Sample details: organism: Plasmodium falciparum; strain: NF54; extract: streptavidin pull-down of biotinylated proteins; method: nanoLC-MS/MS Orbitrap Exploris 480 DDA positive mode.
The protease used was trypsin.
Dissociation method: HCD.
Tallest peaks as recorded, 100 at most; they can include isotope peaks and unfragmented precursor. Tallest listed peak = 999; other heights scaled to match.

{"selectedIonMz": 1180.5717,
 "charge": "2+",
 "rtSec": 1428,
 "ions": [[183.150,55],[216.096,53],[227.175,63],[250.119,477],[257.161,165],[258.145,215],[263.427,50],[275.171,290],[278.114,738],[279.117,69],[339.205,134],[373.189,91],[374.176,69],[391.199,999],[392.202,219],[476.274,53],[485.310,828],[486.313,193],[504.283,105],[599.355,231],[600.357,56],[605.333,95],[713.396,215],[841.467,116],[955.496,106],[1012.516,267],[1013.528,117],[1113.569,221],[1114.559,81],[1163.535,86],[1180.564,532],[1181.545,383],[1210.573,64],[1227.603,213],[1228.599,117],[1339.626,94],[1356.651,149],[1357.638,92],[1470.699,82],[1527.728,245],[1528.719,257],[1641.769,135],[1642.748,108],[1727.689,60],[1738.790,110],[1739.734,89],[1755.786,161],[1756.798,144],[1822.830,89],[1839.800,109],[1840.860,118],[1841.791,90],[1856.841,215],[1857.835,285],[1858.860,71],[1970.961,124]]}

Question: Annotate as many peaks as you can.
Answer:
275.17  y2 +QK
485.31  y4 +PI
599.36  y5 +N
713.40  y6 +N
841.47  y7 +Q
955.50  y8 +N
1012.52  y9 +G
1113.57  y10 +T
1227.60  y11 +N
1356.65  y12 +E
1470.70  y13 +N
1527.73  y14 +G
1641.77  y15 +N
1755.79  y16 +N
1856.84  y17 +T
278.11  b2 +NY
391.20  b3 +L
504.28  b4 +L
605.33  b5 +T
257.16  y2-H2O
258.15  y2-NH3
1210.57  y11-NH3
1339.63  y12-NH3
1738.79  y16-NH3
1839.80  y17-NH3
1114.56  y20-H2O++
373.19  b3-H2O
374.18  b3-NH3
1857.84  b17-H2O
250.12  a2
1180.56  precursor++
227.18  int(LL)
339.21  int(PIQ)
279.12  b2 isotope
392.20  b3 isotope
486.31  y4 isotope
600.36  y5 isotope
1013.53  y9 isotope
1228.60  y11 isotope
1528.72  y14 isotope
1756.80  y16 isotope

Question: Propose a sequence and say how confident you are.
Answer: NYLLTNNGNENTGNQNNPIQK - confident